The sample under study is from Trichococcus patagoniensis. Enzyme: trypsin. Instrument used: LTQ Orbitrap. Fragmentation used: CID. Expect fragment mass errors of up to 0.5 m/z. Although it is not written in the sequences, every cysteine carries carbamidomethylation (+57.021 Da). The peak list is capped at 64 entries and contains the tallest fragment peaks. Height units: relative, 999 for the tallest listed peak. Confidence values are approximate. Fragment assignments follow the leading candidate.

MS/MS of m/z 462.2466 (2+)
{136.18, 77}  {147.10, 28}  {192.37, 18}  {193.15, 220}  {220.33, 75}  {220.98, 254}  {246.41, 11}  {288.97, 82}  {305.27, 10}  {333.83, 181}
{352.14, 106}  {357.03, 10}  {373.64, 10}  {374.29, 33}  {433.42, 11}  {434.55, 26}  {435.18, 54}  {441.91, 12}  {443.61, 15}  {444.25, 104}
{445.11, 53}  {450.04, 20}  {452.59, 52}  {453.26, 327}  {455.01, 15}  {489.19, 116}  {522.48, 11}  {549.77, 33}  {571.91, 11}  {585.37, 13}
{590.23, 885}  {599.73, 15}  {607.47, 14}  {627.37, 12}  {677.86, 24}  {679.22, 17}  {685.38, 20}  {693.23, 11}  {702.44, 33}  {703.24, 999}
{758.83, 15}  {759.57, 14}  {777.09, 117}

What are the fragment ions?
imm(Y) at 136.18, y1+ at 147.10, a2+ at 193.15, b2+ at 220.98, b3+ at 333.83, y6++ at 352.14, y3+ at 374.29, b4+ at 435.18, prec-H2O++ at 453.26, y4+ at 489.19, y5+ at 590.23, y6-H2O+ at 685.38, y6+ at 703.24, b7+ at 777.09

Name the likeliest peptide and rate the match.
GYITDQVK
Match probability: 0.99

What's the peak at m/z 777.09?
That peak, m/z 777.09, is b7+: the first 7 residues (GYITDQV), charge 1+.

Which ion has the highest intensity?
m/z 703.24 is due to y6+, that is, the last 6 residues (ITDQVK), charge 1+.

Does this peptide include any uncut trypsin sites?
Zero.

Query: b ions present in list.
b2, b3, b4 and b7.